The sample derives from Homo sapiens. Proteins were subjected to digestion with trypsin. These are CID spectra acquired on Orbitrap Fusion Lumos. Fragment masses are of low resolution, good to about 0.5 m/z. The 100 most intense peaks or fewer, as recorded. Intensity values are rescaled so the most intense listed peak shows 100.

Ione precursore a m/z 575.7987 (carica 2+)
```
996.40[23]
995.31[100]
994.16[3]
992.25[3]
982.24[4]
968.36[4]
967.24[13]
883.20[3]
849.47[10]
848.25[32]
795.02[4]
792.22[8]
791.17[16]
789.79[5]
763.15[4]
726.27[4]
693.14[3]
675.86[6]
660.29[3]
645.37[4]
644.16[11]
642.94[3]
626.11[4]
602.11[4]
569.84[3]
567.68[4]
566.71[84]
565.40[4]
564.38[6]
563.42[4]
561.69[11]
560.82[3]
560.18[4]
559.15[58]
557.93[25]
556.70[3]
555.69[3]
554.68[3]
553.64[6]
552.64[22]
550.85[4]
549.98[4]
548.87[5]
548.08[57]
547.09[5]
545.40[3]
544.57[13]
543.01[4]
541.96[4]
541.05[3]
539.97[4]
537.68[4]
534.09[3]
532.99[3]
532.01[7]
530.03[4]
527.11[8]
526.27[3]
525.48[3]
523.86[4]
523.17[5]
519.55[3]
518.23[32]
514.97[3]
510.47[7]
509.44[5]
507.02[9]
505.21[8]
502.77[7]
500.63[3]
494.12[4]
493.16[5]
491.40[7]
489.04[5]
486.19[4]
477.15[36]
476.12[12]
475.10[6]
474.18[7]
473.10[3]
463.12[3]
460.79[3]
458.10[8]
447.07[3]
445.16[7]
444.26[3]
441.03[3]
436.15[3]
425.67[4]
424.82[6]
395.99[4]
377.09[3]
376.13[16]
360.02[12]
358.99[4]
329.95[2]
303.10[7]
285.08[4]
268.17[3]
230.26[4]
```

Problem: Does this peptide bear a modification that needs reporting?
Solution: Yes, a TMT 6/10/11-plex tag on the N-terminus.

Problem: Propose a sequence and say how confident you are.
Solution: [TMT6plex]-EVWFGFH
Est. probability: 98%

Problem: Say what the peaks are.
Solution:
- 358.99: b1
- 360.02: y3
- 458.10: b2
- 507.02: y4
- 566.71: precursor-H2O(2+)
- 626.11: b3-H2O
- 644.16: b3
- 693.14: y5
- 791.17: b4
- 848.25: b5
- 995.31: b6
- 996.40: b6 13C

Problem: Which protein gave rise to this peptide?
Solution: Protein argonaute-4 (AGO4, Q9HCK5), residues 187 to 193 (other genes whose proteins hold it: 3).

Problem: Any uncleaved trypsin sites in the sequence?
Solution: No missed sites.

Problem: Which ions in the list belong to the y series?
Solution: y3, y4 and y5.